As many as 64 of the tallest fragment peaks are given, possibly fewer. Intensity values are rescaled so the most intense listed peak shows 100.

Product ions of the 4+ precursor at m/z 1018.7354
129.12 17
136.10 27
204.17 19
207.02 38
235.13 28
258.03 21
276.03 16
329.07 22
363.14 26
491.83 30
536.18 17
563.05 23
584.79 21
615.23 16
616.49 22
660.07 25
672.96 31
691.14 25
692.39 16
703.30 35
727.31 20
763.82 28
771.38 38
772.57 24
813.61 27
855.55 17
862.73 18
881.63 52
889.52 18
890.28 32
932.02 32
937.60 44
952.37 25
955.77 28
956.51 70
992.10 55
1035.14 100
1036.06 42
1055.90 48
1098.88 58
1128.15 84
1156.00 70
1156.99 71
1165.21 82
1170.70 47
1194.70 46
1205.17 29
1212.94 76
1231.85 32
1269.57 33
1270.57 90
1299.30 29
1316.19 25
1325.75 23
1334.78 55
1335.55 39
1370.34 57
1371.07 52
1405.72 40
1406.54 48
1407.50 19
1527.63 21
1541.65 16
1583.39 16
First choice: SFQEAQSELNQAAEDLNQSAGEVVHASRGQSGELAAASGK
Probability: 0.99
Formula: C167H267N53O66
Calculated mass: 4070.9166 Da
Error: -1.0 ppm
Explained intensity: 51%
Backbone bonds with an ion: 18 of 39
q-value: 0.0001
Precursor neutral mass: 4070.912 Da
Assignments:
mz,ion
1035.14,y22 2+
1270.57,y26 2+
1128.15,y34 3+
1212.94,y25 2+
1156.00,y24 2+
1098.88,y23 2+ or y33 3+
1370.34,y28 2+
1334.78,y27 2+
1170.70,y35 3+
937.60,y29 3+
1405.72,y29 2+
207.02,a2
771.38,y24 3+
890.28,y10 or y27 3+
1231.85,y13
235.13,b2
763.82,y16 2+
955.77,y20 2+
813.61,y17 2+
363.14,b3
660.07,y14 2+
691.14,b6
1325.75,y27-H2O 2+
563.05,b5
616.49,y13 2+
1527.63,b29 2+
204.17,y2
889.52,b8-H2O
129.12,y1-H2O

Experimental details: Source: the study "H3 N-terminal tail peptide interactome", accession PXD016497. The sample comes from Xenopus laevis. Conditions of this sample: material: egg extract; extract: biotinylated H3.3 N-terminal tail peptide pull-down, streptavidin beads. Enzyme: trypsin. Run on Orbitrap Fusion, fragmented with HCD. The fragment scans are low resolution (about ±0.5 m/z).